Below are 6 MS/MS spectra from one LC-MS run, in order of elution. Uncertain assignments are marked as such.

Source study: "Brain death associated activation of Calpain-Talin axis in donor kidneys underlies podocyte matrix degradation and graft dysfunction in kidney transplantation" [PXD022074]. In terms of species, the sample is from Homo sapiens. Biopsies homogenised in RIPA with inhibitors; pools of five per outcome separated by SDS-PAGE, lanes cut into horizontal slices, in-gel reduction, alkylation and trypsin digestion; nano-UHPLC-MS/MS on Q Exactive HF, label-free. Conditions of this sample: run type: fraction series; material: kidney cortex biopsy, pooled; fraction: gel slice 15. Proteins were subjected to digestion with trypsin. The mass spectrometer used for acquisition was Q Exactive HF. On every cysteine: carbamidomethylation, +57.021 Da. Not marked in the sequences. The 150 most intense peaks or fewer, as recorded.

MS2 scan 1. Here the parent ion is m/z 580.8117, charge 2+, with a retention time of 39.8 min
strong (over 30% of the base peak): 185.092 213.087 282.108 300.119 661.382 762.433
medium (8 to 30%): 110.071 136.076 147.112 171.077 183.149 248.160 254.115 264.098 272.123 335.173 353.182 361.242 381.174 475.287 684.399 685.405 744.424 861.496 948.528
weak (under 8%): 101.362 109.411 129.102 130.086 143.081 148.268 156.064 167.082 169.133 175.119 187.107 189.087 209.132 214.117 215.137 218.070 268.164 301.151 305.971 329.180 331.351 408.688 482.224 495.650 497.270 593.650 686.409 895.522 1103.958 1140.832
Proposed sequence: [+26.0157]-EGSVTSVNLTK (fairly confident)
Modifications: an acetaldehyde adduct on the N-terminus | Bond coverage: 9 of 10 | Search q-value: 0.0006 | Source protein: Aminoacylase-1 (ACY1, Q03154) | Order not shown by the fragments: S6-V7
Fragment ions: 147.112 y1, 248.160 y2, 361.242 y3, 475.287 y4, 661.382 y6, 762.433 y7, 861.496 y8, 948.528 y9, 156.064 b1, 213.087 b2, 300.119 b3, 129.102 y1-H2O, 130.086 y1-NH3, 744.424 y7-H2O, 282.108 b3-H2O, 381.174 b4-H2O, 482.224 b5-H2O, 185.092 a2, 272.123 a3, 171.077 int. TS-H2O, 187.107 int. SV, 189.087 int. TS, 214.117 int. VN, 215.137 int. LT, 301.151 int. SVN, 329.180 int. NLT

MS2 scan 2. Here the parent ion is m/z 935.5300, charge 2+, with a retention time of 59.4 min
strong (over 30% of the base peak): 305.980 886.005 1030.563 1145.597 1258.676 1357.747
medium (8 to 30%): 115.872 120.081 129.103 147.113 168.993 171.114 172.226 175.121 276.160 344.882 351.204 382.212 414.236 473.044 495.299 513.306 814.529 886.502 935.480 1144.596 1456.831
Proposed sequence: GITAAVVIN[+0.9840]GSVANVGGTLR (fairly confident)
Modifications: deamidation on N9 | Bond coverage: 7 of 19 | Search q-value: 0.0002 | Source protein: Acyl-coenzyme A thioesterase 1 (ACOT1, Q86TX2) | Order not shown by the fragments: G1-I2, T3-A5, G10-L19
Fragment ions: 175.121 y1, 1030.563 y11, 1145.597 y12, 1258.676 y13, 1357.747 y14, 1456.831 y15, 171.114 b2, 414.236 b5, 513.306 b6, 495.299 b6-H2O

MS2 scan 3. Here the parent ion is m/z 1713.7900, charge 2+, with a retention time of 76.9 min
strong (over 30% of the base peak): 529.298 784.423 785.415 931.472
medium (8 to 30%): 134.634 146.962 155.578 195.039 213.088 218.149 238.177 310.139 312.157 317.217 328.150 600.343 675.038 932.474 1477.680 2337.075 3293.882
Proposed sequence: IGFPETTEEELEEIASENSDCIFPSAPDVKA via the M+2 peak (tentative) or IGFPETTEEELEEIASEN[+0.9840]SDCIFPSAPDVKA via the M+1 peak (doubtful)
A deamidated peptide is hard to tell from a heavier isotope of the unmodified one.
Fragment ions (first sequence): 218.149 y2, 317.217 y3, 529.298 y5, 600.343 y6, 784.423 y8, 931.472 y9, 213.088 int. PD, 310.139 int. PET-H2O, 312.157 int. PDV, 328.150 int. PET, 932.474 y9 isotope

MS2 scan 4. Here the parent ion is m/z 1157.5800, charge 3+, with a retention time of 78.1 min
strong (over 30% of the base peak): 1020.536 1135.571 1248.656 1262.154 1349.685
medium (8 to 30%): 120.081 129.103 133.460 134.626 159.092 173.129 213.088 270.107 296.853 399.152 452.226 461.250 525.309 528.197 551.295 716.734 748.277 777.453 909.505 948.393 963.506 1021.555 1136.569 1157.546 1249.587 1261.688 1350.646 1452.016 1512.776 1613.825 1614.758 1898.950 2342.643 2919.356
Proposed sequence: ISPDGEEGYPGELKVWVTYTLDGGELIVNYR via the M+1 peak (fairly confident)
Modifications: none | Bond coverage: 12 of 30 | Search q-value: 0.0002 | Source protein: Galactose mutarotase (GALM, Q96C23) | Order not shown by the fragments: I1-Y9, P10-V15, W16-V17, G24-E25, N29-R31
Fragment ions: 452.226 y3, 551.295 y4, 777.453 y6, 963.506 y8, 1020.536 y9, 1135.571 y10, 1248.656 y11, 1349.685 y12, 1512.776 y13, 1613.825 y14, 1898.950 y16, 1261.688 y22^2+, 948.393 b9, 173.129 a2, 213.088 int. PD, 270.107 int. PDG, 399.152 int. PDGE, 528.197 int. PDGEE, 159.092 immonium W, 1136.569 y10 isotope

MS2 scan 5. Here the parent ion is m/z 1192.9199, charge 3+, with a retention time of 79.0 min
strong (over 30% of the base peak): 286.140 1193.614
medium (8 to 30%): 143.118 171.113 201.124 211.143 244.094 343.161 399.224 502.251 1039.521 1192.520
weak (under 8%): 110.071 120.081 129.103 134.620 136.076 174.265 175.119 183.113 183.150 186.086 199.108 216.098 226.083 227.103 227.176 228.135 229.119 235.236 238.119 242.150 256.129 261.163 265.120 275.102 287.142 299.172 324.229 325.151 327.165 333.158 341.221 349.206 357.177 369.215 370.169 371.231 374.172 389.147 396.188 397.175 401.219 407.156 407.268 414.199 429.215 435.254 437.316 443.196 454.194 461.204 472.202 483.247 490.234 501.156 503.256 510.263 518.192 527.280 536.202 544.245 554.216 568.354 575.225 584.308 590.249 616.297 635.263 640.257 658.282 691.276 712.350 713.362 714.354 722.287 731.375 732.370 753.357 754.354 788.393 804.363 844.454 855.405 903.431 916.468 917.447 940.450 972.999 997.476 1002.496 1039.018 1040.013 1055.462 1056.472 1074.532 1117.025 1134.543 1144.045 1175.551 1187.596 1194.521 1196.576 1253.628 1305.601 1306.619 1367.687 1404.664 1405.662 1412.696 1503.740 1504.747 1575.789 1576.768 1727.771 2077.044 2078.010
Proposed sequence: GLDLQGFLNDLENAPEFSIVVLHACAHNPTGID (confident)
Modifications: only the fixed ones | Bond coverage: 16 of 32 | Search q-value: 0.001 | Source protein: Aspartate aminotransferase, cytoplasmic (GOT1, P17174) | Termini: one end was not made by the enzyme | Order not shown by the fragments: G1-L2, N9-N13, P15-I19, L22-H23, A24-A26, P29-D33
Fragment ions: 502.251 y5, 616.297 y6, 753.357 y7, 1055.462 y10, 1305.601 y12, 1404.664 y13, 1503.740 y14, 2077.044 y19, 1039.018 y19^2+, 1074.532 y20^2+, 171.113 b2, 286.140 b3, 399.224 b4, 527.280 b5, 584.308 b6, 731.375 b7, 844.454 b8, 1412.696 b26^2+, 229.119 y2-H2O, 917.447 y17-NH3^2+, 510.263 b5-NH3, 713.362 b7-H2O, 714.354 b7-NH3, 143.118 a2, 371.231 a4, 238.119 int. PTG-H2O, 256.129 int. PTG, 299.172 int. LQG, 333.158 int. QGF, 343.161 int. LND, 357.177 int. DLQ, 369.215 int. PTGI, 374.172 int. PEF, 414.199 int. DLQG, 461.204 int. PEFS, 472.202 int. NDLE, 490.234 int. FLND, 110.071 immonium H, 120.081 immonium F, 287.142 b3 isotope, 503.256 y5 isotope, 754.354 y7 isotope, 1039.521 y19^2+ isotope, 1056.472 y10 isotope, 1405.662 y13 isotope, 1504.747 y14 isotope

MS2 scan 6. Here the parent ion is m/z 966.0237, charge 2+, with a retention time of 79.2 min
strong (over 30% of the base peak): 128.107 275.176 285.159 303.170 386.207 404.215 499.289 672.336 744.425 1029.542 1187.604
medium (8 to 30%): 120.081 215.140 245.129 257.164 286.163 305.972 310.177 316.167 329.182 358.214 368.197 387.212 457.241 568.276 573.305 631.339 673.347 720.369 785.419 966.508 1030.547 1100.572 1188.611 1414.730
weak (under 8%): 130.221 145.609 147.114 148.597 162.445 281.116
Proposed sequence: [+42.0106]-IFTLNLSAPFISQFYK (fairly confident)
Modifications: acetylation on the N-terminus | Bond coverage: 12 of 15 | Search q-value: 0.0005 | Source protein: Adenosine kinase (ADK, P55263) | Order not shown by the fragments: I1-F2, P9-F10, S12-Q13
Fragment ions: 147.114 y1, 310.177 y2, 457.241 y3, 672.336 y5, 785.419 y6, 1029.542 y8, 1100.572 y9, 1187.604 y10, 1414.730 y12, 303.170 b2, 404.215 b3, 631.339 b5, 744.425 b6, 568.276 y4-NH3, 285.159 b2-H2O, 386.207 b3-H2O, 499.289 b4-H2O, 128.107 a1, 275.176 a2, 215.140 int. TL, 245.129 int. PF, 329.182 int. TLN, 720.369 int. PFISQF, 120.081 immonium F, 286.163 b2-H2O isotope, 387.212 b3-H2O isotope, 1030.547 y8 isotope, 1188.611 y10 isotope